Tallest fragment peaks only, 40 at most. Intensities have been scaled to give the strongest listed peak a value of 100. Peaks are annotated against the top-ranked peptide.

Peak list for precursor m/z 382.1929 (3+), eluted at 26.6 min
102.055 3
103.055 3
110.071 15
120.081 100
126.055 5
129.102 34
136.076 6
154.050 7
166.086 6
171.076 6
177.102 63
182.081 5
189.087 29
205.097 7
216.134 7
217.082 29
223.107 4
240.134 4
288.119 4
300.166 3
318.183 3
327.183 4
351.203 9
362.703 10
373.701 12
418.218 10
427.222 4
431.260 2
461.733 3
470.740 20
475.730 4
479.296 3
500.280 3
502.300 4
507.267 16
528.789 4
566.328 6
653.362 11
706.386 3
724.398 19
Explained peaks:
120.081  imm(F)
177.102  a(2)
217.082  int(SE)
189.087  int(SE-CO)
470.740  y(9)^2
724.398  y(7)
653.362  y(6)
362.703  y(7)^2
418.218  y(8)-H2O^2
351.203  y(3)
216.134  int(SK)
205.097  b(2)
166.086  y(1)
566.328  y(5)
288.119  int(SEA)
223.107  y(2)
327.183  y(6)^2
427.222  y(8)^2
479.296  y(4)
706.386  y(7)-H2O
102.055  imm(E)
461.733  b(9)^2
431.260  int(SSKK)
Plausible peptides:
- GFSEASSKKGF, 99%
Formula: C51H77N13O17
Calculated monoisotopic mass: 1143.5560 Da
Matched intensity: 73%
Bond coverage: 9 of 10
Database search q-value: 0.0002
From protein: Epoxide hydrolase 1 (EPHX1, P07099)
Residues: 189-199
Residues the ladder does not order: G1-F2

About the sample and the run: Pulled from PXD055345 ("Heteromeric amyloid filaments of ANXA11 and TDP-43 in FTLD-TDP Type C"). Derived from Homo sapiens. Proteolytic enzyme: chymotrypsin. The peptide ions were fragmented by HCD; the mass spectrometer was Q Exactive Plus.